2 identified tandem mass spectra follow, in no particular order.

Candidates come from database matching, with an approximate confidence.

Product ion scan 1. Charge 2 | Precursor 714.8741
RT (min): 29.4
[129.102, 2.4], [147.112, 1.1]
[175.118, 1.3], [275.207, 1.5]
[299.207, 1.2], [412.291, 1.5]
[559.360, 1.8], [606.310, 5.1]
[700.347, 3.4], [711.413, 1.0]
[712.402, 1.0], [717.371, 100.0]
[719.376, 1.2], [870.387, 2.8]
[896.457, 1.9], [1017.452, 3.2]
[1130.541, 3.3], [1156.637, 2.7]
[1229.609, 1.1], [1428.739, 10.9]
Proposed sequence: KAVLFC[Trioxidation]LSEDKK
Probability correct: 0.90
Fragment annotation: 1428.739 prec, 606.310 y5, 1130.541 y9, 1017.452 y8, 870.387 y7, 129.102 y1-H2O, 559.360 b5, 275.207 y2, 412.291 b4, 299.207 b3, 147.112 y1, 1229.609 y10

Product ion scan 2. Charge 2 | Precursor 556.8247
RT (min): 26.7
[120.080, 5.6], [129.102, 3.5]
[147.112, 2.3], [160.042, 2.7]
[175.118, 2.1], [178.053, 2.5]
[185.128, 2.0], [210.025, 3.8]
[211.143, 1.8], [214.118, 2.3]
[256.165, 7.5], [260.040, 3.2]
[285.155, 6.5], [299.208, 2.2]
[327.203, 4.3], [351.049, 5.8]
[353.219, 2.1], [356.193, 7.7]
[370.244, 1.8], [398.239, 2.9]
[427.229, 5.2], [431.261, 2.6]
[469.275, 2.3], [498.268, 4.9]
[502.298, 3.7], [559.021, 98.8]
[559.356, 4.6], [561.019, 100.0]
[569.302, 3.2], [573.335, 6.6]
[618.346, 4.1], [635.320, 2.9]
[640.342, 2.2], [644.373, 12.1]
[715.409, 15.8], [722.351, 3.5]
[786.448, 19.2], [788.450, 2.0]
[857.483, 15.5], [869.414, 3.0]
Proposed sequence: AAIAAAAAAAAAKA
Probability correct: 0.99
Fragment annotation: 786.448 y10, 715.409 y9, 857.483 y11, 644.373 y8, 256.165 b3, 573.335 y7, 285.155 int AAAA, 327.203 b4, 502.298 y6, 398.239 b5, 431.261 y5, 469.275 b6, 214.118 int AAA, 299.208 a4, 370.244 a5

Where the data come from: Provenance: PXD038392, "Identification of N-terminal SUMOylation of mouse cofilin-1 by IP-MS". The material is from Mus musculus. Sample details: strain: Neuro-2a; material: cells; time: 24 h post transfection; medium: DMEM high glucose with 10% FBS; extract: anti-cofilin-1 immunoprecipitate, trypsin digest. Digestion: trypsin. The instrument in this experiment was Q Exactive HF.